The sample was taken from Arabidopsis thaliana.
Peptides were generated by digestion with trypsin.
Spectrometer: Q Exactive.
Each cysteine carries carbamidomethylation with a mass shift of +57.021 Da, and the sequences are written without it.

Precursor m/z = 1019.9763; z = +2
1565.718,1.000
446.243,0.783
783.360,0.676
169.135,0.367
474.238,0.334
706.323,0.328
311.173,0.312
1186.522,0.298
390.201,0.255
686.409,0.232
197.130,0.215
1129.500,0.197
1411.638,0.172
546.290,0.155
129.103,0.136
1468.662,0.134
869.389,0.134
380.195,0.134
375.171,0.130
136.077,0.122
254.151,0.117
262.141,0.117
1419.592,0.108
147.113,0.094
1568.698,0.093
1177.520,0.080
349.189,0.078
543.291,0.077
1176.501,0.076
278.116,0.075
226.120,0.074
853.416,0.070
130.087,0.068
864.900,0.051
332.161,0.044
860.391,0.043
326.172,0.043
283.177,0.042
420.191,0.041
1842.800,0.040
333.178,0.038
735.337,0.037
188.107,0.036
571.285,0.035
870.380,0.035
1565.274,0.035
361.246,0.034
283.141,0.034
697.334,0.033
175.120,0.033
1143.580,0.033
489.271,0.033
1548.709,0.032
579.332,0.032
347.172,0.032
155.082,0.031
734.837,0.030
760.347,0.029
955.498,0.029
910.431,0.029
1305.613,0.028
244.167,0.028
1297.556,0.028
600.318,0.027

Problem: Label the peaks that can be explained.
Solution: 147.113 y1 +K, 262.141 y2 +D, 333.178 y3 +A, 390.201 y4 +G, 489.271 y5 +V, 546.290 y6 +G, 706.323 y7 +C, 869.389 y8 +Y, 1129.500 y10 +PY, 1186.522 y11 +G, 1411.638 y13 +PQ, 1468.662 y14 +G, 734.837 y14^2+, 1565.718 y15 +P, 783.360 y15^2+, 864.900 y16^2+ +Y, 1842.800 y18 +GG, 197.130 b2 +PV, 254.151 b3 +G, 311.173 b4 +G, 474.238 b5 +Y, 571.285 b6 +P, 853.416 b9 +GPQ, 910.431 b10 +G, 129.103 y1-H2O, 130.087 y1-NH3, 1297.556 y12-NH3, 1548.709 y15-NH3, 169.135 a2, 283.177 a4, 446.243 a5, 543.291 a6, 155.082 internal PG, 226.120 internal PQ, 278.116 internal GGY, 283.141 internal GPQ, 375.171 internal GGYP, 380.195 internal PGPQ, 136.077 imm Y, 735.337 y14^2+ isotope

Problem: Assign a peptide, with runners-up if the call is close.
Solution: PVGGYPGPQGPYYCGVGADK
How sure: near certain

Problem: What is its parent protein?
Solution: Glutamine synthetase cytosolic isozyme 1-3 (GLN1-3, Q9LVI8), residues 146 to 165.

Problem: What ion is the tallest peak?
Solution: mz=1565.718; ion=y15; description=the last 15 residues (PGPQGPYYCGVGADK), charge 1+